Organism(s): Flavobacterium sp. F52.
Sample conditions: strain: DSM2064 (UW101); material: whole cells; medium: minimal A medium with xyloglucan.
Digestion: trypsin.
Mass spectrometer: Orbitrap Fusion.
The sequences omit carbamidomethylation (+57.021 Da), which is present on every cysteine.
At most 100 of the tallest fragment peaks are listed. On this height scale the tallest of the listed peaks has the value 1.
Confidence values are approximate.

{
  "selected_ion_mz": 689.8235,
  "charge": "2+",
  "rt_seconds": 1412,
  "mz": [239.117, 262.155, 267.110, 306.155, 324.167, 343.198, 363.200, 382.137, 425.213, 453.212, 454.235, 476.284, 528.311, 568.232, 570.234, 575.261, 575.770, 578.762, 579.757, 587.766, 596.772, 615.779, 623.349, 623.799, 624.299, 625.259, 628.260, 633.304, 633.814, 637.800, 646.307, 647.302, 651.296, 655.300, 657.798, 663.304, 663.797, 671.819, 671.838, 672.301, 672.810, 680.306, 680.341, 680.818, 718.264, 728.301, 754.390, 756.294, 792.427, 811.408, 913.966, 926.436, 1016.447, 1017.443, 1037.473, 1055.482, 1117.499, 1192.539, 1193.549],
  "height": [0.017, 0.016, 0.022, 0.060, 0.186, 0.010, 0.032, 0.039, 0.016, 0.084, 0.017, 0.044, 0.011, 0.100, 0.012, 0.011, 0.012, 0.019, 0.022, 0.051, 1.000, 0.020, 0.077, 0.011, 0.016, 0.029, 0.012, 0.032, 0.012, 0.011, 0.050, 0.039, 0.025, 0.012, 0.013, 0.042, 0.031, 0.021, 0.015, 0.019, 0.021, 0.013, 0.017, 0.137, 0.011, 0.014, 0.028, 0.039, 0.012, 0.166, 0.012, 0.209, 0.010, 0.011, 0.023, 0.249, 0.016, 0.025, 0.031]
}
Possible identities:
1. SVHEDGMFLTSR (almost certain)
Elemental formula: C58H91N17O20S; Calculated monoisotopic mass: 1377.6347 Da; Share of listed intensity explained: 84%; Backbone bonds with an ion: 10 of 11; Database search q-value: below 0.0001; From protein: Large ribosomal subunit protein uL16 (rplP, A0A1G5J900); Residues the ladder does not order: S11-R12
Marked peaks: {"y2 +SR": 262.155, "y3 +T": 363.200, "y4 +L": 476.284, "y5 +F": 623.349, "y6 +M": 754.390, "y7 +G": 811.408, "y8 +D": 926.436, "y9 +E": 1055.482, "y10 +H": 1192.539, "y10^2": 596.772, "y11^2 +V": 646.307, "b3 +SVH": 324.167, "b4 +E": 453.212, "b5 +D": 568.232, "b6 +G": 625.259, "b7 +M": 756.294, "b9 +FL": 1016.447, "b10 +T": 1117.499, "y9-H2O": 1037.473, "y10-H2O^2": 587.766, "y11-NH3^2": 637.800, "b3-H2O": 306.155, "a4": 425.213, "a7": 728.301, "precursor-H2O^2": 680.818, "internal-HE": 267.110, "internal-HED": 382.137, "b9 iso1": 1017.443, "y10 iso1": 1193.549}